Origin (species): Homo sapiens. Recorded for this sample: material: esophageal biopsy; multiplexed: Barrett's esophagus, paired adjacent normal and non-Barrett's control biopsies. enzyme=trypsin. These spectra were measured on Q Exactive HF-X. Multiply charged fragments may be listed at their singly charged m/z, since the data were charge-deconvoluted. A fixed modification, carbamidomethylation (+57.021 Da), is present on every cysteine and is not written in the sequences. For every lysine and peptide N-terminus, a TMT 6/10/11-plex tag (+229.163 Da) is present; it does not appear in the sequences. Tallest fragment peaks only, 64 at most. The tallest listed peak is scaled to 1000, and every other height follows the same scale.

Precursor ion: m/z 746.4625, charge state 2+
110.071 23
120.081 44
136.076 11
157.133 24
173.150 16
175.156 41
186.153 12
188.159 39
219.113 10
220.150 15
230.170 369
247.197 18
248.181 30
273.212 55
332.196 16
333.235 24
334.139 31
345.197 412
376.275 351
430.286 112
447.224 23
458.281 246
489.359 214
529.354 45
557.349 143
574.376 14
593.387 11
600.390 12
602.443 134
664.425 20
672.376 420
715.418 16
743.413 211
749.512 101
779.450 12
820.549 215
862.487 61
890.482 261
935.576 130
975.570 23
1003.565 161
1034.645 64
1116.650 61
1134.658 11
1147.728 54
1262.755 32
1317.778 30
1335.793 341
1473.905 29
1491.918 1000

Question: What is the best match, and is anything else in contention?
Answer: DLVDAFLLK [high]

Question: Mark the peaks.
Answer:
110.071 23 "unassigned"
120.081 44 "imm F"
136.076 11 "unassigned"
157.133 24 "unassigned"
173.150 16 "unassigned"
175.156 41 "unassigned"
186.153 12 "unassigned"
188.159 39 "unassigned"
219.113 10 "internal-AF"
220.150 15 "unassigned"
230.170 369 "cleaved tag"
247.197 18 "unassigned"
248.181 30 "unassigned"
273.212 55 "unassigned"
332.196 16 "internal-AFL"
333.235 24 "unassigned"
334.139 31 "internal-DAF"
345.197 412 "b1+"
376.275 351 "y1+"
430.286 112 "a2+"
447.224 23 "internal-DAFL"
458.281 246 "b2+"
489.359 214 "y2+"
529.354 45 "a3+"
557.349 143 "b3+"
574.376 14 "unassigned"
593.387 11 "unassigned"
600.390 12 "unassigned"
602.443 134 "y3+"
664.425 20 "unassigned"
672.376 420 "b4+"
715.418 16 "a5+"
743.413 211 "b5+"
749.512 101 "y4+"
779.450 12 "unassigned"
820.549 215 "y5+"
862.487 61 "a6+"
890.482 261 "b6+"
935.576 130 "y6+"
975.570 23 "a7+"
1003.565 161 "b7+"
1034.645 64 "y7+"
1116.650 61 "b8+"
1134.658 11 "unassigned"
1147.728 54 "y8+"
1262.755 32 "unassigned"
1317.778 30 "unassigned"
1335.793 341 "unassigned"
1473.905 29 "unassigned"
1491.918 1000 "p+"

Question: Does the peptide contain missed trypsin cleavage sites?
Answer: There are none.

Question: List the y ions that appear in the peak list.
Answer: y1, y2, y3, y4, y5, y6, y7 and y8.

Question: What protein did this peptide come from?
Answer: Cytochrome P450 2S1 (CYP2S1, Q96SQ9), residues 267 to 275.